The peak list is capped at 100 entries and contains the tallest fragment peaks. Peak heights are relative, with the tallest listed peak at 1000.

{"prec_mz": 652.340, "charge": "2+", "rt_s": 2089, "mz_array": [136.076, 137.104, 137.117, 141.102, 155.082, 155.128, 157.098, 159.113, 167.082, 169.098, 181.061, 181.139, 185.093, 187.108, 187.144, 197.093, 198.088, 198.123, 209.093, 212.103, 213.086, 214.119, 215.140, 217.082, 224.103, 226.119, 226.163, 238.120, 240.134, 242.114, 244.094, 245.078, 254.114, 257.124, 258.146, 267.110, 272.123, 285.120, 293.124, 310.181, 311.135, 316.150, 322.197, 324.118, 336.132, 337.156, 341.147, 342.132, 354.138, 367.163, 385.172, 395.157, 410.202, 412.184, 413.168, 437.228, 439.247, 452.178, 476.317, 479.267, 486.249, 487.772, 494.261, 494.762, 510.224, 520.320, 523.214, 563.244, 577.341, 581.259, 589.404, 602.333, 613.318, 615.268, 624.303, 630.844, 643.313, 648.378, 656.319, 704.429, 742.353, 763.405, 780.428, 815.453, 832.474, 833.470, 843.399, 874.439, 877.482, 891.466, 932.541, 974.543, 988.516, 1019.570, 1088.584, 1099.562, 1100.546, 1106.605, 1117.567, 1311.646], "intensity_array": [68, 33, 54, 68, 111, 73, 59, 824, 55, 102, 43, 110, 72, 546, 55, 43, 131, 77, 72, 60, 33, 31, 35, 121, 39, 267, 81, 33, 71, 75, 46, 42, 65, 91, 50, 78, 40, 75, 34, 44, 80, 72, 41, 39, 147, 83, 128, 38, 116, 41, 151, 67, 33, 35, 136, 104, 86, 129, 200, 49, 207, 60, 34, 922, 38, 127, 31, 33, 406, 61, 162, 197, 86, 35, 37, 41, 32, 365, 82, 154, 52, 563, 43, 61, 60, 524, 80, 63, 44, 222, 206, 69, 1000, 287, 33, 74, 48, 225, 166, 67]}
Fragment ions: y1 = 181.139, y2 = 310.181, y4 = 520.320, y5 = 577.341, y6 = 648.378, y7 = 763.405, y8 = 891.466, y9 = 988.516, y9(2+) = 494.762, y10 = 1117.567, b2 = 187.108, b3 = 316.150, y8-NH3 = 874.439, y8-H2O(2+) = 437.228, y9-NH3(2+) = 486.249, b2-H2O = 169.098, a2 = 159.113, internal GP = 155.082, internal PQ-CO = 198.123, internal PQ = 226.119, internal QD = 244.094, internal PQD = 341.147, internal PQDA = 412.184
Peptide call: SVEPQDAGPLER(+6.02)
Estimated confidence: fairly high, 90%
Mods: a heavy SILAC label on R12
Elemental formula: C48[13C]6H88N16O21
Calculated monoisotopic mass: 1302.6511 Da
Share of listed intensity explained: 51%
Bonds covered: 9 of 11
Species: Homo sapiens
Measured neutral mass: 1302.665 Da

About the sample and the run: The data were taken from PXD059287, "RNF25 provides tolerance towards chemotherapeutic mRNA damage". The sample material stems from Homo sapiens. Recorded for this sample: strain: HAP1; material: cells; dose: 5 µM; time: 4 hours; extract: diGly (ubiquitin remnant) peptide enrichment. Proteolytic enzyme: trypsin. Mass spectrometer Q Exactive Plus, fragmentation HCD.